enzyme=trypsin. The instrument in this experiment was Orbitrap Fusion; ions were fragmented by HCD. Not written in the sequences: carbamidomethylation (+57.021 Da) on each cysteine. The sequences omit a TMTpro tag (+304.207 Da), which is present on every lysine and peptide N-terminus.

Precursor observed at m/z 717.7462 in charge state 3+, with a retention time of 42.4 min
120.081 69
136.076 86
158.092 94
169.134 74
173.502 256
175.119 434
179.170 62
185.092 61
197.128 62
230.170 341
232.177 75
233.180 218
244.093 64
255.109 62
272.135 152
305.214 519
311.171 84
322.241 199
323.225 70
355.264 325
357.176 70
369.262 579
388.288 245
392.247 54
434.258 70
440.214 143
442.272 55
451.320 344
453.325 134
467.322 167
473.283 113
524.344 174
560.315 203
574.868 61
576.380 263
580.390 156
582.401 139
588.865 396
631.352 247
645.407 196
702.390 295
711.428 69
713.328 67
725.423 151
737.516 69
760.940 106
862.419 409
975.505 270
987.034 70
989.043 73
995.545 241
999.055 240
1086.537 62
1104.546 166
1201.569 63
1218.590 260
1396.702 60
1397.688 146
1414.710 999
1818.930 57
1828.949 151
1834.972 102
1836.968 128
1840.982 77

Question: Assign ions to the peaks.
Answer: y1 +R (175.119), y4 +ALN (473.283), y5 +S (560.315), y6 +A (631.352), y7 +A (702.390), y8 +C (862.419), y9 +L (975.505), y10 +E (1104.546), y11 +N (1218.590), y13 +PV (1414.710), b1 +K (737.516), b1^2+ (369.262), b3^2+ +PV (467.322), b4^2+ +N (524.344), b5^2+ +E (588.865), b6^2+ +L (645.407), b7^2+ +C (725.423), b8^2+ +A (760.940), y1-NH3 (158.092), y2-NH3 (272.135), y10-H2O (1086.537), y11-NH3 (1201.569), y13-H2O (1396.702), y13-NH3 (1397.688), internal-PV-CO (169.134), internal-PV (197.128), internal-NE (244.093), internal-PVN (311.171), internal-NEL (357.176), internal-PVNE (440.214), internal-PVNELC (713.328), intact tag (305.214)

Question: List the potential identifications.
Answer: KPVNELCAASALNR (confidence 0.99)

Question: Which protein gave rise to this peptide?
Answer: Transforming growth factor, beta receptor associated protein 1 (Tgfbrap1, A0A0G2JV19), residues 139 to 152.

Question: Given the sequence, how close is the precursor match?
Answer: By calculation the m/z is 717.7448, which means an error of +1.9 ppm.

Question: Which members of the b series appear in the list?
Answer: b1, b3, b4, b5, b6, b7 and b8.

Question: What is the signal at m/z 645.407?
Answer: The ion b6^2+ accounts for m/z 645.407: the first 6 residues (KPVNEL), charge 2+.